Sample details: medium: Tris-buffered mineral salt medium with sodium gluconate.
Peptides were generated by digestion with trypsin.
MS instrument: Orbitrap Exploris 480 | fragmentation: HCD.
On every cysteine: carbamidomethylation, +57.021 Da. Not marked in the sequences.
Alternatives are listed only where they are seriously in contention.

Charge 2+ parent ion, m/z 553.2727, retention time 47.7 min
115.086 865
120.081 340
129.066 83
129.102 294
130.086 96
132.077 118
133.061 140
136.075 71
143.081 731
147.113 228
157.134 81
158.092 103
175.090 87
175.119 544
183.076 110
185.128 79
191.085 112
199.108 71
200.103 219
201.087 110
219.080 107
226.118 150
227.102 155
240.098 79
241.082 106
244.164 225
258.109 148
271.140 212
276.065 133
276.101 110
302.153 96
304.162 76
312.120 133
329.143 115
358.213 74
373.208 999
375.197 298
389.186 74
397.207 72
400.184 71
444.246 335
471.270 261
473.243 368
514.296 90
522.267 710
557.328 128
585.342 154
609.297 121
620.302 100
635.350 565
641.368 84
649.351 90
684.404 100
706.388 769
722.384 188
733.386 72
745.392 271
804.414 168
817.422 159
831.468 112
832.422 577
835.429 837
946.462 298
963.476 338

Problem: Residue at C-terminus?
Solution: Lysine, K.

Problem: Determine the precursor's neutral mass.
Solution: Taking the proton mass 1.00728 off the m/z and then multiplying by 2 gives 1104.531 Da.

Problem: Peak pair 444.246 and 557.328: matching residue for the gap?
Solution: Delta = 113.082; match: leucine or isoleucine (L/I) (residue mass 113.084).

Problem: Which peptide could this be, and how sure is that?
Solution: AAMSGMLAPEK, probability 99%

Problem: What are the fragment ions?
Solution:
y(3) 373.208
a(2) 115.086
b(2) 143.081
y(8) 832.422
y(4) 444.246
y(1)-H2O 129.102
y(7) 745.392
y(1) 147.113
y(5) 557.328
int. MSG 276.101
y(1)-NH3 130.086
int. GML 302.153
int. SGML 389.186
Further peaks fit a co-eluting peptide: AAQEALFAER, 2+, precursor 553.29. Ions: y(1) 175.119, b(3) 271.140, y(2) 304.162, y(3) 375.197, b(4) 400.184, y(4) 522.267, y(5) 635.350, y(6) 706.388, y(7) 835.429